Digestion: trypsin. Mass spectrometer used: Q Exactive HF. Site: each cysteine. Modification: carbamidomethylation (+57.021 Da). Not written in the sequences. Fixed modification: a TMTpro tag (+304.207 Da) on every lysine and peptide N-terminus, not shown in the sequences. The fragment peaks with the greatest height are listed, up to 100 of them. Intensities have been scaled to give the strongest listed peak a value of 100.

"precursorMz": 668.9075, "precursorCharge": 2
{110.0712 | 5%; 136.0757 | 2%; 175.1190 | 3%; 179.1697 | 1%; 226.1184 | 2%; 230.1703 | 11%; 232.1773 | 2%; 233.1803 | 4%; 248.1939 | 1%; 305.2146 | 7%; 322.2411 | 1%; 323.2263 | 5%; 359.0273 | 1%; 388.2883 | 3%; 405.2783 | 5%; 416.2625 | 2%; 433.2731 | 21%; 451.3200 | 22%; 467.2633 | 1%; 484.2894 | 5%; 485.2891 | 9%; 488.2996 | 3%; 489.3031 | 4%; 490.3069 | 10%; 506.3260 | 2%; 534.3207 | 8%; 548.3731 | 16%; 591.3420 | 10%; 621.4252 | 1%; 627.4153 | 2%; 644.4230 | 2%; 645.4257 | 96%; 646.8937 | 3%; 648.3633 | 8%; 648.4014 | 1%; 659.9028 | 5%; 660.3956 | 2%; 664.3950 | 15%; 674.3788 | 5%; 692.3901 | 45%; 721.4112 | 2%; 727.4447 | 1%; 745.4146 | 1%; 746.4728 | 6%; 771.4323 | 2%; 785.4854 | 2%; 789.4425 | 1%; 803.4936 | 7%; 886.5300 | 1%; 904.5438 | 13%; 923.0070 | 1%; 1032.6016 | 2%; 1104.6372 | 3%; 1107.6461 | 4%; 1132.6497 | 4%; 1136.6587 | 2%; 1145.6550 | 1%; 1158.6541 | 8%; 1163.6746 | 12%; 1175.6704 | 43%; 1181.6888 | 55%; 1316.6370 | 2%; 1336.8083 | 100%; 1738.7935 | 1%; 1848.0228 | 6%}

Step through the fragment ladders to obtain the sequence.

A neutral mass of 1335.800 Da follows from the precursor at m/z 668.9075 with charge 2+.

Stepping through the y ions from the C-terminus, beginning from water plus a proton (19.018):
y1 451.3200: +432.3022 = K(+304.21)
y2 548.3731: +97.0531 = P
y3 645.4257: +97.0526 = P
y4 746.4728: +101.0471 = T
y5 803.4936: +57.0208 = G
y6 904.5438: +101.0502 = T
What remains between the final y ion and the whole peptide (MH+)? 432.26 = Q with the terminal +304.21

Reading from the N-terminal end, the b series starts at a proton (1.007):
b1 433.2731: +432.2658 = Q with the terminal +304.21
b2 534.3207: +101.0476 = T
b3 591.3420: +57.0213 = G
b4 692.3901: +101.0481 = T
b5 789.4425: +97.0524 = P
MH+ less water exceeds the last b ion by 529.35, corresponding to possibly K(+304.21) + P

Matched peptide: QTGTPPK. Calculated mass: 1335.801 Da.

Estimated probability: 99%
Fragment ions:
cleaved tag 305.2146
a1+ 405.2783
b1+ 433.2731
y1+ 451.3200
a2+ 506.3260
b2+ 534.3207
y2+ 548.3731
b3+ 591.3420
y3-H2O+ 627.4153
y3+ 645.4257
precursor-H2O++ 659.9028
precursor-NH3++ 660.3956
a4+ 664.3950
b4-H2O+ 674.3788
b4+ 692.3901
y4+ 746.4728
b5-H2O+ 771.4323
y5-H2O+ 785.4854
b5+ 789.4425
y5+ 803.4936
y6-H2O+ 886.5300
y6+ 904.5438
precursor+ 1336.8083